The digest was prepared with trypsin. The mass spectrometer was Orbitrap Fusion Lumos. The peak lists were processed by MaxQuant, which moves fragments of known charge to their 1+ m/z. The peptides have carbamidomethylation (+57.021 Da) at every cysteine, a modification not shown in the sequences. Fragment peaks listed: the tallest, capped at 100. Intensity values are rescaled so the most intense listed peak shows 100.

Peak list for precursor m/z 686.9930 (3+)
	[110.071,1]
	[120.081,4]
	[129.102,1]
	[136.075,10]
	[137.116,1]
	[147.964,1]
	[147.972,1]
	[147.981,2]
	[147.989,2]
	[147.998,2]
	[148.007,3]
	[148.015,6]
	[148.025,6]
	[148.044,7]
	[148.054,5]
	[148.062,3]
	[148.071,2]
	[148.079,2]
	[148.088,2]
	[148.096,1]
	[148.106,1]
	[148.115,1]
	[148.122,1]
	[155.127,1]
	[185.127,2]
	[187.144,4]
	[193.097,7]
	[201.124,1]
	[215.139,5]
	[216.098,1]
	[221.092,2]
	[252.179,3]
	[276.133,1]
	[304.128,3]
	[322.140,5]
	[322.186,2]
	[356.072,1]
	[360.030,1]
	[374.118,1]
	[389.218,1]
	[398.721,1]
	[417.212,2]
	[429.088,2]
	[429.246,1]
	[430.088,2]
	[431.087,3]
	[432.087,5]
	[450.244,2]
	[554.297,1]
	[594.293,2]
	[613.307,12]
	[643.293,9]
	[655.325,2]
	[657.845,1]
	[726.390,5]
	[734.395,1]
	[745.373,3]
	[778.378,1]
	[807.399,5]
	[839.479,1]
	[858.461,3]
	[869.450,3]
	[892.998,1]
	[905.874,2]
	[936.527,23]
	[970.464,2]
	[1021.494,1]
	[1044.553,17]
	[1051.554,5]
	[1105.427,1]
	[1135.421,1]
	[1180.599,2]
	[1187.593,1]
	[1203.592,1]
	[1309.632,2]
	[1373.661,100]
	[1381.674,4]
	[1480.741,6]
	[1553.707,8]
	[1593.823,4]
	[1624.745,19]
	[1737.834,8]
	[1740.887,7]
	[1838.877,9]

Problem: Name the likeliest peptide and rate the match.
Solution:
1) GYTLADEEEDPLIYQHR[+10.0083] | 0.99

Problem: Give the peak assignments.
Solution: y1 = 185.127 | y2 = 322.186 | y3 = 450.244 | y4 = 613.307 | y5 = 726.390 | y6 = 839.479 | y7 = 936.527 | y8 = 1051.554 | y9 = 1180.599 | y10 = 1309.632 | y10^2 = 655.325 | y12 = 1553.707 | y13 = 1624.745 | y14 = 1737.834 | y15 = 1838.877 | b2 = 221.092 | b3 = 322.140 | b3-H2O = 304.128 | b4-H2O = 417.212 | b10-H2O = 1105.427 | a2 = 193.097 | internal DEE = 374.118 | imm. H = 110.071 | imm. Y = 136.075

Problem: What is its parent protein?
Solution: Serine/threonine-protein kinase mTOR (MTOR, P42345), residues 1219 to 1235.